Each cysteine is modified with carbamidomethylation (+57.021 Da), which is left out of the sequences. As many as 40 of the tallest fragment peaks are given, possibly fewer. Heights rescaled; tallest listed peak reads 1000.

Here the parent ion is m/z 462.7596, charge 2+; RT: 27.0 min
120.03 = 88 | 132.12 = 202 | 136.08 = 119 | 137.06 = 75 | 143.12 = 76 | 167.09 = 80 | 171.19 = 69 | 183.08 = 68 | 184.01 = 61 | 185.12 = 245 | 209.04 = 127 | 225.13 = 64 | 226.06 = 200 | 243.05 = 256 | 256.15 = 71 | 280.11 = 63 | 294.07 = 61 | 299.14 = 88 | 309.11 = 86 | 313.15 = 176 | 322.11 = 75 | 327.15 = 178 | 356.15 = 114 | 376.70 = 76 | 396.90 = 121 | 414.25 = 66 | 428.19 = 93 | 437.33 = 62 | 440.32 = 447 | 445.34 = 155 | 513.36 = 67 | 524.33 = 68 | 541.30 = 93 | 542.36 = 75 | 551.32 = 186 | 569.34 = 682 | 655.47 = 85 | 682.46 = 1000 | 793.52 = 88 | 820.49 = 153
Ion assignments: {"185.12": "y1+", "256.15": "y2+", "327.15": "y3+", "440.32": "y4+", "569.34": "y5+", "682.46": "y6+", "243.05": "b2+", "356.15": "b3+", "167.09": "y1-H2O+", "309.11": "y3-H2O+", "551.32": "y5-H2O+", "793.52": "y7-NH3+", "396.90": "y7-H2O++", "225.13": "b2-H2O+", "226.06": "b2-NH3+"}
First choice: NQLELAAR(+10)
Confidence in the match: very high, 99%
Could also be: none close
PTMs: a heavy SILAC label on R8 | Formula: C32[13C]6H67N9[15N]4O13 | Precursor error: -1.9 ppm | Matched intensity: 62% | Backbone bonds with an ion: 6 of 7 | Source protein: Mitochondrial inner membrane protein OXA1L (OXA1L, Q15070) | Protein positions: 387-394 | Organism: Homo sapiens | Measured neutral mass: 923.505 Da | Order taken from the database: N1-Q2

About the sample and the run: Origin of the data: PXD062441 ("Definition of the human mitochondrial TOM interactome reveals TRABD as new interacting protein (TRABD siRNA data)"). Organism of origin: Homo sapiens. Recorded for this sample: strain: HEK293 Flp-In T-REx; material: whole cell lysate; medium: SILAC DMEM high glucose with 10% dialyzed FBS; time: 72 h after siRNA transfection; silac mix: TRABD siRNA versus non-targeting siRNA. Peptides were generated by digestion with trypsin. Note that the data were acquired on Orbitrap Ascend with HCD fragmentation. Fragments were measured at unit resolution, so match them within 0.5 m/z.